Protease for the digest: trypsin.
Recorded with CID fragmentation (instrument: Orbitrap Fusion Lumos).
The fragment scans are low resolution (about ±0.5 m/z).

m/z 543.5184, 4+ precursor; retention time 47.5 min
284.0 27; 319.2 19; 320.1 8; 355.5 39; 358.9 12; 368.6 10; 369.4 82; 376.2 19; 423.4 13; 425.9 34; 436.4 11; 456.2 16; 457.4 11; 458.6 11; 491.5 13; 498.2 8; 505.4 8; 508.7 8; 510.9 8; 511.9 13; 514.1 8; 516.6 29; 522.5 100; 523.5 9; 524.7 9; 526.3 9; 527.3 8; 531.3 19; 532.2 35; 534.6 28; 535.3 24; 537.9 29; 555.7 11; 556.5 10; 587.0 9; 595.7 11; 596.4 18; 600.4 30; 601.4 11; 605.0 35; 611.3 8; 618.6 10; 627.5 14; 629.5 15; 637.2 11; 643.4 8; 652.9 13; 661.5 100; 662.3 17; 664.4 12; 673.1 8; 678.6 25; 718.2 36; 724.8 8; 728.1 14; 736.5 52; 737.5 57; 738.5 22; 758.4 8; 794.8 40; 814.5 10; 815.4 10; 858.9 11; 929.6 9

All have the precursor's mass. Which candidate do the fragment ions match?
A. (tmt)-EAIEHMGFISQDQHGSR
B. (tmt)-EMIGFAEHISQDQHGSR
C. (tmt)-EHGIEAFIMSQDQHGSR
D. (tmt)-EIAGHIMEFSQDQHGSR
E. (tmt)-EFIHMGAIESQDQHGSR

(D)

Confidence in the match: 99%
Marked peaks:
- y3, 319.2
- b5 2+, 369.4
- b6 2+, 425.9
- y4, 456.2
- b7 2+, 491.5
- y9 2+, 531.3
- y10 2+, 595.7
- b4, 600.4
- b4 13C, 601.4
- y16 3+, 605.0
- b9 2+, 629.5
- y11 2+, 661.5
- b10 2+, 673.1
- y12 2+, 718.2
- b5, 737.5
- b5 13C, 738.5
- b12 2+, 794.8